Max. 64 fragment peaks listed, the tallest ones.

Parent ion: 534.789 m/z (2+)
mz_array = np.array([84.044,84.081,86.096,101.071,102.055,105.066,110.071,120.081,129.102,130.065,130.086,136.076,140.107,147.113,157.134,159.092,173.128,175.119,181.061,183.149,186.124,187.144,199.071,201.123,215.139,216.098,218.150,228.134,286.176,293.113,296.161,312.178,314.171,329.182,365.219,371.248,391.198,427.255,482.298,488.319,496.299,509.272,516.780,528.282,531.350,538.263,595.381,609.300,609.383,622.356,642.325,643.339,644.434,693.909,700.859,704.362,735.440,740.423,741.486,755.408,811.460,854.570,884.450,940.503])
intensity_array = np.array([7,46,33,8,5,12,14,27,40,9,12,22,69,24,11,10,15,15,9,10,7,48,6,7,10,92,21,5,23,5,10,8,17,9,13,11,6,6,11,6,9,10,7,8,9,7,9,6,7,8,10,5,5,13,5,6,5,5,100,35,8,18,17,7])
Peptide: K[+56.0262]ELNYFAK
Estimated confidence: 0.80
Other contenders: [+56.0262]-KELNYFAK - 0.10
Source protein: Phosphoglycerate kinase 1 (PGK1, P00558)
Organism: Homo sapiens
Neutral mass: 1067.563 Da
Fragment annotation for the first candidate:
* 147.113 = y1 +K
* 218.150 = y2 +A
* 365.219 = y3 +F
* 528.282 = y4 +Y
* 642.325 = y5 +N
* 755.408 = y6 +L
* 884.450 = y7 +E
* 314.171 = b2 +K[+56.0262]E
* 427.255 = b3 +L
* 704.362 = b5 +NY
* 129.102 = y1-18
* 130.086 = y1-17
* 201.123 = y2-17
* 296.161 = b2-18
* 157.134 = a1
* 286.176 = a2
* 391.198 = internal-LNY
* 538.263 = internal-LNYF
* 84.044 = E-18 immonium
* 84.081 = K-17 immonium
* 86.096 = L/I immonium
* 102.055 = E immonium
* 120.081 = F immonium
* 136.076 = Y immonium

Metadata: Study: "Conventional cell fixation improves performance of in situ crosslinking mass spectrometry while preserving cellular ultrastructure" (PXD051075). The study's record names Escherichia coli and Homo sapiens. Experimental condition: strain: A549; material: cells; treatment: no fixation; dose: 1 mM labeling reagent; time: 30 min labeling; medium: Ham's F-12K with 10% FBS. Proteolysis was carried out with trypsin. Fragmentation was carried out by HCD, with Orbitrap Eclipse as the instrument.